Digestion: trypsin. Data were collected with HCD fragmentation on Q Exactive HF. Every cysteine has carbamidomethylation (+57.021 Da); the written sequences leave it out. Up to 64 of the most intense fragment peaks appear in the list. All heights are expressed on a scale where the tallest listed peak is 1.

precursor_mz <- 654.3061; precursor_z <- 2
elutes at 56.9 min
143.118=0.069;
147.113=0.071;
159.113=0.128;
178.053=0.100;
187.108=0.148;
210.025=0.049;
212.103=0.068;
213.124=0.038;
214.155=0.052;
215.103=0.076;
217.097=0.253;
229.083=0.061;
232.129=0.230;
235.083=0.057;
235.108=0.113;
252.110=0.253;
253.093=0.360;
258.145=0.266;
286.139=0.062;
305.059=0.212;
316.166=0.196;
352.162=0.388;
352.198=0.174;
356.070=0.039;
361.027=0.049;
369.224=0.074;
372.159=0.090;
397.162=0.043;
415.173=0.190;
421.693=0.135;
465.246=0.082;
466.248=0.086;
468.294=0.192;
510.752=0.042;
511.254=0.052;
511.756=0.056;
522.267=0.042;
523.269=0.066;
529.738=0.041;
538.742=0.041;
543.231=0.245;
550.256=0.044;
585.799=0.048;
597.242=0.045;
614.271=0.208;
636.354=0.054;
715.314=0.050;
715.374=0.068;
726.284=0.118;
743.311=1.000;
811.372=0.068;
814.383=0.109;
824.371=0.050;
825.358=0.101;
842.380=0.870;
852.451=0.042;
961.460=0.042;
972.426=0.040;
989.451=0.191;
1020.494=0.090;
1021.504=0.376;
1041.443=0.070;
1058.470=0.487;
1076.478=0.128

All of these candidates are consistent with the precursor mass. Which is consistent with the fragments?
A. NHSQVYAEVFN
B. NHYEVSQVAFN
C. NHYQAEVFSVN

Answer: C
Ion types: b and y; matched: 1 for A, 2 for B and 12 for C.

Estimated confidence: near certain
Peak labels:
- b6, 743.31
- b7, 842.38
- b9-H2O, 1058.47
- b2, 252.11
- internal FS-H2O, 217.10
- b4, 543.23
- y2, 232.13
- b5, 614.27
- b8, 989.45
- b3, 415.17
- internal SV, 187.11
- b7 2+, 421.69
- b9, 1076.48
- internal SV-CO, 159.11
- b6-NH3, 726.28
- internal FS, 235.11
- a7, 814.38
- b7-NH3, 825.36
- b6 2+, 372.16
- y2-NH3, 215.10
- b2-NH3, 235.08
- a6, 715.31
- b7-H2O, 824.37
- b5-NH3, 597.24
- b3-H2O, 397.16
- b9-H2O 2+, 529.74
- b9 2+, 538.74
- b8-NH3, 972.43